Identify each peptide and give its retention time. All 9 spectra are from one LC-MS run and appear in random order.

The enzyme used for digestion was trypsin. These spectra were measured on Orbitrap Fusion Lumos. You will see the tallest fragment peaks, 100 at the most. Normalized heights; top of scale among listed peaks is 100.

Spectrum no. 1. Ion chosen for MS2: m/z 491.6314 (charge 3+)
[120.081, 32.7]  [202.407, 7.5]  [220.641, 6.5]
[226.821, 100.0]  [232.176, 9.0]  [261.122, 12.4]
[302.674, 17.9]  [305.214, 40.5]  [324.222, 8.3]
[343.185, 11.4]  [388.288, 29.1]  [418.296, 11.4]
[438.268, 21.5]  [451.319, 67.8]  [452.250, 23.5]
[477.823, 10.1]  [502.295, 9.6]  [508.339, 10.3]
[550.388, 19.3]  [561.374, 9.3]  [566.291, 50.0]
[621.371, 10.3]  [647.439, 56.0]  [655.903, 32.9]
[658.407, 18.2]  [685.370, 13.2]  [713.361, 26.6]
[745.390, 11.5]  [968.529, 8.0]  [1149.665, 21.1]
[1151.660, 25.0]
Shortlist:
#1 [TMTpro]-M[Oxidation]NFLPVK[TMTpro] (confident)
Assignments: 451.319 is y1 | 550.388 is y2 | 647.439 is y3 | 324.222 is y3(2+) | 452.250 is b1 | 566.291 is b2 | 713.361 is b3 | 502.295 is b2-CH4SO | 685.370 is a3 | 120.081 is immonium F | 305.214 is whole tag
Recorded at 69.0 min

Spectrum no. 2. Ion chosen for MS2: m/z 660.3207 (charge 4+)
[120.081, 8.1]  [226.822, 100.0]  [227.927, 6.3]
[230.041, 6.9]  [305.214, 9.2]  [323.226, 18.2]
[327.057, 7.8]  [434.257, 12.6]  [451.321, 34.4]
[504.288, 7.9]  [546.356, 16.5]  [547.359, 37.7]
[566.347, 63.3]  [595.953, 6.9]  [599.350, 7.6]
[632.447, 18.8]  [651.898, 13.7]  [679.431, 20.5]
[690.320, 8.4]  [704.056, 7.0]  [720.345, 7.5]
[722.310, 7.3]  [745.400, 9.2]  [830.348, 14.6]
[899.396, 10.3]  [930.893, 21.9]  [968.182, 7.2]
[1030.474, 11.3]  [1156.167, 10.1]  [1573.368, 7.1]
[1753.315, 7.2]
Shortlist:
#1 [TMTpro]-EGNDFYHEM[Oxidation]TDSNVIDK[TMTpro] (confident)
Assignments: 451.321 is y1 | 566.347 is y2 | 679.431 is y3 | 434.257 is b1 | 720.345 is b4 | 1030.474 is b6 | 722.310 is b9(2+) | 830.348 is b11(2+) | 930.893 is b13(2+) | 120.081 is immonium F | 305.214 is whole tag
Recorded at 55.7 min

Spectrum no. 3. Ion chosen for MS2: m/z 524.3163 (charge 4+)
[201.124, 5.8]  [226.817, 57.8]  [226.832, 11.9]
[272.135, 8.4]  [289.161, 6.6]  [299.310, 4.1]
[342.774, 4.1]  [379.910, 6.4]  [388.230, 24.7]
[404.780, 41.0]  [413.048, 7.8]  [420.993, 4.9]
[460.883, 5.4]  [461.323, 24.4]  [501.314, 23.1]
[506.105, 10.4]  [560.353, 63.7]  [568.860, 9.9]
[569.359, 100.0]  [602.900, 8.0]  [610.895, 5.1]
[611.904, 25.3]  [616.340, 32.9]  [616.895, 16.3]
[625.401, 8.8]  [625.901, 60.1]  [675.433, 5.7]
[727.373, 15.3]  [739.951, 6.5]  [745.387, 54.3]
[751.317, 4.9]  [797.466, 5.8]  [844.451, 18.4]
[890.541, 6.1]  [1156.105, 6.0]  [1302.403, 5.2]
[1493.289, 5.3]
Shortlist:
#1 [TMTpro]-AK[TMTpro]LESLVEDLVNR (confident)
Assignments: 289.161 is y2 | 388.230 is y3 | 501.314 is y4 | 616.340 is y5 | 745.387 is y6 | 844.451 is y7 | 404.780 is b2(2+) | 461.323 is b3(2+) | 569.359 is b5(2+) | 625.901 is b6(2+) | 675.433 is b7(2+) | 739.951 is b8(2+) | 797.466 is b9(2+) | 272.135 is y2-NH3 | 727.373 is y6-H2O | 560.353 is b5-H2O(2+) | 616.895 is b6-H2O(2+) | 201.124 is internal SL
Recorded at 88.5 min

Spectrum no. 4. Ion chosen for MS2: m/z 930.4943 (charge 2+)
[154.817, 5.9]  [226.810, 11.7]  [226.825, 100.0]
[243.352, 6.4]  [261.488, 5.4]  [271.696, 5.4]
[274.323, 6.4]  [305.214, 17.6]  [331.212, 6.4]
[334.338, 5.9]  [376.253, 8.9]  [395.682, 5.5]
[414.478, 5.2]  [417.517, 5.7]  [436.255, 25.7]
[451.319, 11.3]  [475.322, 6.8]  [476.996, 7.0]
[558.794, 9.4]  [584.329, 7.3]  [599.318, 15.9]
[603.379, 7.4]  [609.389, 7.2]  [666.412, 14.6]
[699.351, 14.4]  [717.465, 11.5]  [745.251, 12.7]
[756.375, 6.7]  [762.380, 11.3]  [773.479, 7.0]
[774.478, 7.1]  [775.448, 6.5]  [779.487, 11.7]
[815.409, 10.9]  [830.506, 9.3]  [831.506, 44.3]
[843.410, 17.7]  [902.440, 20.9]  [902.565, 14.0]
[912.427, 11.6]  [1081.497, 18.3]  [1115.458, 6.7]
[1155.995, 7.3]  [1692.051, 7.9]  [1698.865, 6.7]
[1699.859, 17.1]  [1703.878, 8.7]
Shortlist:
#1 [TMTpro]-MYYGFDIGGTK[TMTpro] (confident)
Assignments: 451.319 is y1 | 609.389 is y3 | 666.412 is y4 | 779.487 is y5 | 436.255 is b1 | 599.318 is b2 | 762.380 is b3 | 1081.497 is b6 | 305.214 is whole tag
Recorded at 78.6 min

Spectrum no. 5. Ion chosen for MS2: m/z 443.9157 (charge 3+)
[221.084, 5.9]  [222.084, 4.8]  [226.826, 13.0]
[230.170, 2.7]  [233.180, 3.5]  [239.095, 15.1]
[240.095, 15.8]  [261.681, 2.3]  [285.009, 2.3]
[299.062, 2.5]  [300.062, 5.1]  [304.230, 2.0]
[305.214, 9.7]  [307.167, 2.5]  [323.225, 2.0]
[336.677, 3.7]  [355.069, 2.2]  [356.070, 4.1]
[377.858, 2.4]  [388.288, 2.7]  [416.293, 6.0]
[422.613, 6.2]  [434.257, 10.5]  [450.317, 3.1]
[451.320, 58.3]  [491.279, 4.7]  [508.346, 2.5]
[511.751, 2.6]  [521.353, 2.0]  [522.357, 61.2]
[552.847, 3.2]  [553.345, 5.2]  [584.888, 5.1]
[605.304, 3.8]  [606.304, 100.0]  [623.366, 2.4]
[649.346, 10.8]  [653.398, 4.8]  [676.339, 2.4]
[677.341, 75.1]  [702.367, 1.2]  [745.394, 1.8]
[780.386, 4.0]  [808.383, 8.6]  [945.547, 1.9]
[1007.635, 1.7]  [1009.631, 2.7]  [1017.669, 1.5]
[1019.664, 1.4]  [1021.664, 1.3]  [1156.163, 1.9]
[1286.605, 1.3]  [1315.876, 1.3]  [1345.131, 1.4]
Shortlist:
#1 [TMTpro]-EGDAMAK[TMTpro] (confident)
Assignments: 451.320 is y1 | 522.357 is y2 | 261.681 is y2(2+) | 653.398 is y3 | 434.257 is b1 | 491.279 is b2 | 606.304 is b3 | 677.341 is b4 | 808.383 is b5 | 649.346 is a4 | 780.386 is a5 | 305.214 is whole tag
Recorded at 41.9 min

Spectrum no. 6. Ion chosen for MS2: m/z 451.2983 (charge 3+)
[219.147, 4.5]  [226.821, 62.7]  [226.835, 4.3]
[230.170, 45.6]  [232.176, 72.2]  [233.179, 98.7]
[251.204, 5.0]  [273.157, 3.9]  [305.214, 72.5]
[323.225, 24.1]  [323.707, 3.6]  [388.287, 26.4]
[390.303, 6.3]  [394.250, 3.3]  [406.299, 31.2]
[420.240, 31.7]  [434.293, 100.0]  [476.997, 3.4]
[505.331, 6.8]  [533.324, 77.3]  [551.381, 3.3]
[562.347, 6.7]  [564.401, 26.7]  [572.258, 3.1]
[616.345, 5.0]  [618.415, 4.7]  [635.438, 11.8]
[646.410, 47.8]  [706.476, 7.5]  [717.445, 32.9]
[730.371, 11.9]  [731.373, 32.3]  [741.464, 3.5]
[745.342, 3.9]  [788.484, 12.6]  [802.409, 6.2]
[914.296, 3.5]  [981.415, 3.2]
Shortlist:
#1 [TMTpro]-DLIAALK[TMTpro] (fairly confident)
Assignments: 564.401 is y2 | 635.438 is y3 | 706.476 is y4 | 420.240 is b1 | 533.324 is b2 | 646.410 is b3 | 717.445 is b4 | 788.484 is b5 | 434.293 is y1-NH3 | 505.331 is a2 | 618.415 is a3 | 305.214 is whole tag
Recorded at 79.4 min

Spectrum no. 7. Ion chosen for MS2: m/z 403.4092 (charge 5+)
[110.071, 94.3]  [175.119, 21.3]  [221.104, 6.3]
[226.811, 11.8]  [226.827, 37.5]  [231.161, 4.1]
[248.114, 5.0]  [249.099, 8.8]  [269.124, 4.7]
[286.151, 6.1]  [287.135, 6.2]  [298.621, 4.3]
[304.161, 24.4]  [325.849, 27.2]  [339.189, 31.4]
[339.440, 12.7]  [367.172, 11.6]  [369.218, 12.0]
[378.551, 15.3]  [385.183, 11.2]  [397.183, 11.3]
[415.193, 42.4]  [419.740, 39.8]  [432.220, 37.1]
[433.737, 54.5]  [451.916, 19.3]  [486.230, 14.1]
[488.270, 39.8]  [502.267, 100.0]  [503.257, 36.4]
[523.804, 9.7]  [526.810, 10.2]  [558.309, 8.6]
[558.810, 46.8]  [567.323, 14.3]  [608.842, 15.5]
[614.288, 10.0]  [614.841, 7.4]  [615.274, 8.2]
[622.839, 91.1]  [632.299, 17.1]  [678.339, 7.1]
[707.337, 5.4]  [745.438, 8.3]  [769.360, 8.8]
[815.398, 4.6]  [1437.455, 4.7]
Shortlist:
#1 [TMTpro]-RFEEHLQHEAQER (confident)
Assignments: 175.119 is y1 | 304.161 is y2 | 432.220 is y3 | 503.257 is y4 | 632.299 is y5 | 769.360 is y6 | 385.183 is y6(2+) | 231.161 is b1(2+) | 369.218 is b3(2+) | 433.737 is b4(2+) | 502.267 is b5(2+) | 558.810 is b6(2+) | 622.839 is b7(2+) | 286.151 is y2-H2O | 287.135 is y2-NH3 | 415.193 is y3-NH3 | 486.230 is y4-NH3 | 614.288 is y5-H2O | 615.274 is y5-NH3 | 110.071 is immonium H
Recorded at 37.4 min

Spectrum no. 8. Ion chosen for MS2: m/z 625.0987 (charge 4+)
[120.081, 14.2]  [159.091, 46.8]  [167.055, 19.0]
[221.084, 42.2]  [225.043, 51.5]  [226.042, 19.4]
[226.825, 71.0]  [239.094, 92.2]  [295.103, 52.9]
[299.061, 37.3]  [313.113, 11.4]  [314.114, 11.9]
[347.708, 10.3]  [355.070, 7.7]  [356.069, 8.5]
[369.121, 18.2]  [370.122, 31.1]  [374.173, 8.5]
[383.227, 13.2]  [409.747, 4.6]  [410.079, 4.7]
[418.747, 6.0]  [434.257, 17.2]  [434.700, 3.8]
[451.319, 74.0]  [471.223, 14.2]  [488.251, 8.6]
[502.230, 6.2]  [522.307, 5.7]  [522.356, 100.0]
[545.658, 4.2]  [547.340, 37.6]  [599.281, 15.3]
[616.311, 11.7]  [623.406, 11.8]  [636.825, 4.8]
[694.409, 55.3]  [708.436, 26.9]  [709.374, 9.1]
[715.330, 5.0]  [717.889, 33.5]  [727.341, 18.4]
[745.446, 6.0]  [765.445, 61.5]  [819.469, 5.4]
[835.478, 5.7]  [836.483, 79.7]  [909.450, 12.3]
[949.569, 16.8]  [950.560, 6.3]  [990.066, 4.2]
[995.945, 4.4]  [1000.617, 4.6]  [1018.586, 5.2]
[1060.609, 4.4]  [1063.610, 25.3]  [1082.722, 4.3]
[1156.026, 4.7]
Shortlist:
#1 [TMTpro]-ELFAALNPPFEQQWAK[TMTpro] (confident)
Assignments: 451.319 is y1 | 522.356 is y2 | 708.436 is y3 | 418.747 is y4(2+) | 717.889 is y9(2+) | 434.257 is b1 | 547.340 is b2 | 694.409 is b3 | 765.445 is b4 | 836.483 is b5 | 949.569 is b6 | 1063.610 is b7 | 819.469 is y4-NH3 | 709.374 is y9-NH3(2+) | 374.173 is internal PFE | 471.223 is internal PPFE | 502.230 is internal PFEQ | 599.281 is internal PPFEQ | 727.341 is internal PPFEQQ | 120.081 is immonium F | 159.091 is immonium W
Recorded at 89.8 min

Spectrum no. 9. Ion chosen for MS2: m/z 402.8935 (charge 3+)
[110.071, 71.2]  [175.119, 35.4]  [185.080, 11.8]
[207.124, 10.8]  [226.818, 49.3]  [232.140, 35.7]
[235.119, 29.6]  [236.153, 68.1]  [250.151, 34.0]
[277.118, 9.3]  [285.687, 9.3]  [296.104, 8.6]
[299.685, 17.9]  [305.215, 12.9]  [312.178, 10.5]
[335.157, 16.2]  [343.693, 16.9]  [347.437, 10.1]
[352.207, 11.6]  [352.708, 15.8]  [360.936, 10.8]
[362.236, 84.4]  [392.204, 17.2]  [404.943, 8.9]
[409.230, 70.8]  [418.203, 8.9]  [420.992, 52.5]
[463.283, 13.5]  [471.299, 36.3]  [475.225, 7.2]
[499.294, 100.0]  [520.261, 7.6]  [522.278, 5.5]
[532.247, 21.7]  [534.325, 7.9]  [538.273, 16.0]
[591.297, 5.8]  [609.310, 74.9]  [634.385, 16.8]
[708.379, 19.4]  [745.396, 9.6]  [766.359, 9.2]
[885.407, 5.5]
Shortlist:
#1 [TMTpro]-GHVAEPHR (confident)
Assignments: 175.119 is y1 | 312.178 is y2 | 409.230 is y3 | 538.273 is y4 | 609.310 is y5 | 708.379 is y6 | 362.236 is b1 | 499.294 is b2 | 250.151 is b2(2+) | 299.685 is b3(2+) | 392.204 is y3-NH3 | 520.261 is y4-H2O | 591.297 is y5-H2O | 471.299 is a2 | 207.124 is internal PH-CO | 235.119 is internal PH | 110.071 is immonium H | 305.215 is whole tag
Recorded at 20.6 min